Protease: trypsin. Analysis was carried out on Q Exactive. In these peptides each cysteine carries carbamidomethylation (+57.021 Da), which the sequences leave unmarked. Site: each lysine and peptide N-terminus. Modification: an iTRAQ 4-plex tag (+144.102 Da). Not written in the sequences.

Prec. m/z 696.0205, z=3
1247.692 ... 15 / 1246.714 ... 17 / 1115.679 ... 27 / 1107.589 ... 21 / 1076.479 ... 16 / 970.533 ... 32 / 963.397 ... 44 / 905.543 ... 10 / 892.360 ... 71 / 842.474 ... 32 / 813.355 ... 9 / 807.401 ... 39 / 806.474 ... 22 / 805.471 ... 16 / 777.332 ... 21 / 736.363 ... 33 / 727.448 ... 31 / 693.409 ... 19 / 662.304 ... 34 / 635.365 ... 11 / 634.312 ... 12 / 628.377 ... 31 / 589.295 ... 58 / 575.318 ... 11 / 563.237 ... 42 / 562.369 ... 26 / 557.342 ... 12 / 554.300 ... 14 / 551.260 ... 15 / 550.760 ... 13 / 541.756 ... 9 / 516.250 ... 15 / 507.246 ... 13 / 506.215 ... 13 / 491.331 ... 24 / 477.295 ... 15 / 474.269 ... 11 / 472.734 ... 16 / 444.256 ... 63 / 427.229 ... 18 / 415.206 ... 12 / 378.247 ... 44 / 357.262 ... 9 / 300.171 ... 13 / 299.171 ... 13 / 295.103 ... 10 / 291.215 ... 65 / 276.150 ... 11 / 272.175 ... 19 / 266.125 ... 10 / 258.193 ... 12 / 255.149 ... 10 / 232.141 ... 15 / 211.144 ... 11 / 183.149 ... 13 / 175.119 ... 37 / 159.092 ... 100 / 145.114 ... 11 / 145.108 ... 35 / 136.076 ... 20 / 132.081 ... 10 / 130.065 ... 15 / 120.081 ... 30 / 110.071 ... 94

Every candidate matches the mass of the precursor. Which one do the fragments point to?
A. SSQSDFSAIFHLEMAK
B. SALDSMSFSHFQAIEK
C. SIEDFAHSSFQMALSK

Answer: C, SIEDFAHSSFQMALSK. Compare the matched b and y ions: 2 for A, 2 for B and 12 for C.

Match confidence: near certain
Explained peaks: 110.071 immonium H, 120.081 immonium F, 145.108 whole tag, 232.141 b(1), 291.215 y(1), 378.247 y(2), 472.734 b(7)^2+, 474.269 b(3), 491.331 y(3), 507.246 b(8)-18^2+, 516.250 b(8)^2+, 550.760 b(9)-18^2+, 551.260 b(9)-18^2+ 13C, 562.369 y(4), 589.295 b(4), 693.409 y(5), 736.363 b(5), 807.401 b(6)